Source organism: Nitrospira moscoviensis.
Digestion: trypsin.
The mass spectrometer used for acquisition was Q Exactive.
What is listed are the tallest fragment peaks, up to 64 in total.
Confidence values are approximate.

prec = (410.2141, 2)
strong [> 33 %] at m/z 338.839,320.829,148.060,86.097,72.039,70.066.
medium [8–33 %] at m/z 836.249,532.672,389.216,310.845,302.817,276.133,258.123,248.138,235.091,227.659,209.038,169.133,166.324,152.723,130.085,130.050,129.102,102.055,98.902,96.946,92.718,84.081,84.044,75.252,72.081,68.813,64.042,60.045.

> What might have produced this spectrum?
QFIPVSE (90%)

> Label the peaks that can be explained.
148.060 (y1), 235.091 (y2), 276.133 (b2), 389.216 (b3), 130.050 (y1-H2O), 258.123 (b2-H2O), 248.138 (a2), 60.045 (imm S), 70.066 (imm P), 72.081 (imm V), 84.044 (imm E-H2O), 86.097 (imm L/I), 102.055 (imm E)

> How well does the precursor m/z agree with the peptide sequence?
Referenced to the computed m/z of 410.2160, the error is -4.6 ppm.

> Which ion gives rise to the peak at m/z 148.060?
At m/z 148.060: y1, corresponding to the last residue (E), charge 1+.